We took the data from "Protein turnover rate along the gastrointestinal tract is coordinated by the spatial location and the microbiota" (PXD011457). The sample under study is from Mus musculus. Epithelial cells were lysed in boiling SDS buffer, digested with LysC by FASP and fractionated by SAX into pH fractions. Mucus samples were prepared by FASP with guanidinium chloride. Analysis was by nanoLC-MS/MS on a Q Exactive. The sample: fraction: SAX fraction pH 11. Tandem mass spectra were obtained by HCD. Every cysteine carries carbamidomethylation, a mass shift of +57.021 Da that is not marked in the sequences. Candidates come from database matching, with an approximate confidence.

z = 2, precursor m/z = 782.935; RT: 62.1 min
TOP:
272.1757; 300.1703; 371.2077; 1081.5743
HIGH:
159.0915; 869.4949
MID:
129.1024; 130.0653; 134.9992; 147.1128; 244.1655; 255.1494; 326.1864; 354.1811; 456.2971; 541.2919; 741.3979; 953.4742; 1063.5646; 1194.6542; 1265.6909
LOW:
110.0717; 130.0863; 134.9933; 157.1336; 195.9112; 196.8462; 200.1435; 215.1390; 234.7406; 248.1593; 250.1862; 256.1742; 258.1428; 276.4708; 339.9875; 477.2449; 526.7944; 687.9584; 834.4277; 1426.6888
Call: WLAIPDHSRQLTK
ID confidence: 99%
Runners-up: none in contention
Modifications: none | Molecular formula: C71H113N21O19 | Cleavages seen: 6 of 12 | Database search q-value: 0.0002 | Protein match: Enoyl-CoA delta isomerase 1, mitochondrial (Eci1, P42125) | Species: Mus musculus | Neutral mass: 1563.855 Da | Order not shown by the fragments: W1-L2, P5-D6, H7-L11
Ion assignments:
110.0717 imm. H
129.1024 y1-H2O
130.0863 y1-NH3
147.1128 y1
159.0915 imm. W
215.1390 internal-LT
248.1593 y2
272.1757 a2
300.1703 b2
371.2077 b3
541.2919 y9++
869.4949 y7
1063.5646 y9-H2O
1081.5743 y9
1194.6542 y10
1265.6909 y11